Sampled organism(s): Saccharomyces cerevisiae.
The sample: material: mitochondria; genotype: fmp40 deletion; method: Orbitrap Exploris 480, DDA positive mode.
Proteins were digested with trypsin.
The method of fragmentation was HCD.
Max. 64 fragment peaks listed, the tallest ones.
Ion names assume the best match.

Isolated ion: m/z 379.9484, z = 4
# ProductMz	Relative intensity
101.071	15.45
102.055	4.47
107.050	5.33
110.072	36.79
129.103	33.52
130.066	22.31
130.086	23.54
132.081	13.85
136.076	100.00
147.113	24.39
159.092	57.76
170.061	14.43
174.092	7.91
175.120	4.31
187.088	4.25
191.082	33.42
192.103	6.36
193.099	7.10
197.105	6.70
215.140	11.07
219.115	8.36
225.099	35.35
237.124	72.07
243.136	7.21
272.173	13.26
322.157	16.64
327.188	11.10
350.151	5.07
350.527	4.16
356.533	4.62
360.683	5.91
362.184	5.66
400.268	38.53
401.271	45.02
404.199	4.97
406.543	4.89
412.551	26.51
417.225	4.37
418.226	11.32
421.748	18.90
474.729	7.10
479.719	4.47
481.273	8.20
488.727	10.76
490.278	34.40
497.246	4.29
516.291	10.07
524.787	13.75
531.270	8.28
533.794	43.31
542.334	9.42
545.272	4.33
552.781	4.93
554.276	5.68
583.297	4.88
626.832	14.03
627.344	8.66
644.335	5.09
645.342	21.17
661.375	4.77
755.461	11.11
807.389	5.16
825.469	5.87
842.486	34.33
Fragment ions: immonium Q (101.071), immonium H (110.072), y1-18 (129.103), y1-17 (130.086), immonium Y (136.076), y1 (147.113), immonium W (159.092), int SH-28 (197.105), int SH (225.099), a2 (237.124), int YW-28 (322.157), y9^3 (327.188), int YW (350.151), y11^3 (418.226), y8^2 (421.748), b8-17^2 (479.719), y9-18^2 (481.273), y9^2 (490.278), y10-18^2 (524.787), y10^2 (533.794), y5 (542.334), y11^2 (626.832), y7 (755.461), y8-17 (825.469), y8 (842.486)
Possible identities:
1. TYWSHSGRPGQLK: very strong, 99%
Modified residues: none; Formula: C68H101N21O19; Mass error: +4.1 ppm; Intensity explained: 61%; Bond coverage: 7 of 12; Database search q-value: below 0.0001; Protein match: Large ribosomal subunit protein uL13m (MRPL23, Q12487); Protein positions: 76-88; Taxon: Saccharomyces cerevisiae; Measured neutral mass: 1515.764 Da; Stretches of unproven order: T1-Y2, G7-R8, P9-L12